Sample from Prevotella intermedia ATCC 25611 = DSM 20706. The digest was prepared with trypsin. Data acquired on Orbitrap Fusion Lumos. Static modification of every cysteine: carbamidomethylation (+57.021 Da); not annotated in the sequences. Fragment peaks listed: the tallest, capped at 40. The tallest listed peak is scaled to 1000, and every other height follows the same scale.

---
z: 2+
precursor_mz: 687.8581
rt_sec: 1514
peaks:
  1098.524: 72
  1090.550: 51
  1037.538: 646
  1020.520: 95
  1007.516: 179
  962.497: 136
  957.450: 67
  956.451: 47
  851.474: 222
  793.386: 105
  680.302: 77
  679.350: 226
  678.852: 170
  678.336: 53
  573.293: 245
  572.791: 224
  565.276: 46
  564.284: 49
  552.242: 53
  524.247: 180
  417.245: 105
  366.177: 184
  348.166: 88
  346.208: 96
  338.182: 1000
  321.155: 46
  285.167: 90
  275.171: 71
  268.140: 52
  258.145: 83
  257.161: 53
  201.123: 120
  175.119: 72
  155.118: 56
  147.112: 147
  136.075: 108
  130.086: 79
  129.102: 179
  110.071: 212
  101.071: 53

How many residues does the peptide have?
11 residues.

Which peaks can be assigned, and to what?
175.119 -> y1, 338.182 -> y2, 524.247 -> y4, 962.497 -> y8, 1090.550 -> y9, 285.167 -> b2, 851.474 -> b7, 1037.538 -> b9, 321.155 -> y2-NH3, 268.140 -> b2-NH3, 1020.520 -> b9-NH3, 101.071 -> a1, 678.852 -> precursor-H2O++, 679.350 -> precursor-NH3++, 136.075 -> immonium Y

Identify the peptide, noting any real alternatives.
  QRQPIIDADYR, probability 0.99

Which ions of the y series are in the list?
y1, y2, y4, y8 and y9.

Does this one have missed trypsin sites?
The chain stayed uncut after R2, which makes 1.